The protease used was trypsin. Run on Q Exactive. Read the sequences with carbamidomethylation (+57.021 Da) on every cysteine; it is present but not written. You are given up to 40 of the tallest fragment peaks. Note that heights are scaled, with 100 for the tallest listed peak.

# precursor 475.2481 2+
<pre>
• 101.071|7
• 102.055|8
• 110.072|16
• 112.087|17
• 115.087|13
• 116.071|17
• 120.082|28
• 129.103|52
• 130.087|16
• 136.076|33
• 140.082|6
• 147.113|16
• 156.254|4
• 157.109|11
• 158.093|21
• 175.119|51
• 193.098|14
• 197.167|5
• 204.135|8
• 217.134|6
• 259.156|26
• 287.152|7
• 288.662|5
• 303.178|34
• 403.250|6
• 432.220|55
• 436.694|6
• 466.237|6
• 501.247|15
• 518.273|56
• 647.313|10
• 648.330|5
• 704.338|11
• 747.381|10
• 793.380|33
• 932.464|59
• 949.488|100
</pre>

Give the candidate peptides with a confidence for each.
RFVDEGAR
Probability: 99%

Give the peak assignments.
102.055 -> imm(E) | 112.087 -> imm(R-NH3) | 120.082 -> imm(F) | 157.109 -> y(1)-H2O | 158.093 -> y(1)-NH3 | 175.119 -> y(1) | 287.152 -> b(2)-NH3 | 303.178 -> y(3) | 403.250 -> b(3) | 432.220 -> y(4) | 466.237 -> prec-H2O(2+) | 501.247 -> b(4)-NH3 | 518.273 -> b(4) | 647.313 -> b(5) | 704.338 -> b(6) | 793.380 -> y(7) | 949.488 -> prec